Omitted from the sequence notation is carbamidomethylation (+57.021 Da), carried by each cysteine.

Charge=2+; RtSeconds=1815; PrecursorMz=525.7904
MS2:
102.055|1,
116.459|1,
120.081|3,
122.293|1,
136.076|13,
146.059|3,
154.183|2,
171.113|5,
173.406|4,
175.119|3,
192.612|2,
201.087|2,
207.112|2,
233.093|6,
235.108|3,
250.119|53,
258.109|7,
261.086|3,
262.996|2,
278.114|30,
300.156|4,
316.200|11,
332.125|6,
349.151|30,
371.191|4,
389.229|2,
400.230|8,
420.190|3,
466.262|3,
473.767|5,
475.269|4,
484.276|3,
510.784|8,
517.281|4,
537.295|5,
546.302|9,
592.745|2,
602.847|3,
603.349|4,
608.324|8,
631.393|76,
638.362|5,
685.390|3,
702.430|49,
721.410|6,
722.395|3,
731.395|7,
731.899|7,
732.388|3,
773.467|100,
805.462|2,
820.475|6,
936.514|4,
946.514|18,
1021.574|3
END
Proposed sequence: NYAAPIFVR (almost certain, 99%)
PTMs: none; Calculated monoisotopic mass: 1049.5658 Da; Precursor error: +0.4 ppm; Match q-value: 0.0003; Termini: one end was not made by the enzyme
Fragment assignments:
175.119  y1
631.393  y5
316.200  y5^2+
702.430  y6
773.467  y7
278.114  b2
349.151  b3
420.190  b4
261.086  b2-17
332.125  b3-17
250.119  a2
517.281  p-17^2+
207.112  int. YA-28
235.108  int. YA
120.081  Imm-F
136.076  Imm-Y

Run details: Material from Ferrimicrobium acidiphilum DSM 19497 was analysed. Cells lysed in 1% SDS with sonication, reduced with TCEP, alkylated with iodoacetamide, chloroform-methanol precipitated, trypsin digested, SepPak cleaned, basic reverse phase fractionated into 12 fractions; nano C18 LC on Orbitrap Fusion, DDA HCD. The sample: strain: DSM 19497; material: cells. Proteolytic enzyme: trypsin. Tandem mass spectra were obtained on Orbitrap Fusion by means of HCD fragmentation.